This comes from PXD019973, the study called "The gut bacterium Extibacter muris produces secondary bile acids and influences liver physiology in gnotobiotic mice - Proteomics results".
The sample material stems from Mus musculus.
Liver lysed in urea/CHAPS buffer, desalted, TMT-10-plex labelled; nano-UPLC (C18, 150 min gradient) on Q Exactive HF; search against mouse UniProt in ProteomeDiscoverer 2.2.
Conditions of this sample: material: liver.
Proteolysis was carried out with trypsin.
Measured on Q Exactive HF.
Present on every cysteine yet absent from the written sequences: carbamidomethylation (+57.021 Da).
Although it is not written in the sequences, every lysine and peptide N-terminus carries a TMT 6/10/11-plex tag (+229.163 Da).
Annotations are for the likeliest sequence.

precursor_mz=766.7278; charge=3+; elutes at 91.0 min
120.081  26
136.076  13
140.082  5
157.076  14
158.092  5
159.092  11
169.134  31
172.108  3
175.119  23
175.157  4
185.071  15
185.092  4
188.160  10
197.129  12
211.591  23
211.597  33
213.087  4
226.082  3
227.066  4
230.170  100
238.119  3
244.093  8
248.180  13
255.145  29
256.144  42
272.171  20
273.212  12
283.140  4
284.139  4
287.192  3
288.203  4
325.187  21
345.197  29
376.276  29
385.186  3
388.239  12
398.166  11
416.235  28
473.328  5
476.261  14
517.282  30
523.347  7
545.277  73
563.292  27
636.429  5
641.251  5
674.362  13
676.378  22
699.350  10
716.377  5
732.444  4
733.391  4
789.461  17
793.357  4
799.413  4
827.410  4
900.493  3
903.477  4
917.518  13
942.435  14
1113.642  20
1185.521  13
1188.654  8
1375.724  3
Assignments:
y(1)+: 175.119
y(2)+: 272.171
y(4)+: 476.261
y(5)+: 563.292
y(6)+: 676.378
y(7)+: 789.461
y(8)+: 917.518
y(10)+: 1113.642
b(1)+: 287.192
b(2)+: 416.235
b(3)+: 545.277
b(5)+: 699.350
b(6)+: 827.410
b(7)+: 942.435
b(9)+: 1185.521
y(1)-NH3+: 158.092
y(2)-NH3+: 255.145
y(8)-NH3+: 900.493
a(2)+: 388.239
a(3)+: 517.282
a(6)+: 799.413
internal PV-CO: 169.134
internal DP-CO: 185.092
internal PV: 197.129
internal DP: 213.087
internal QD: 244.093
internal PGQ: 283.140
internal PVQ: 325.187
internal PGQD: 398.166
internal PGQDQD: 641.251
Imm-F: 120.081
intact tag: 230.170
What it could be: {"GEEPGQDQDPVQLLSGFPR": "good"}
PTMs: only the fixed ones
Elemental formula: C97[13C]4H157N26[15N]O34
Precursor neutral mass: 2297.162 Da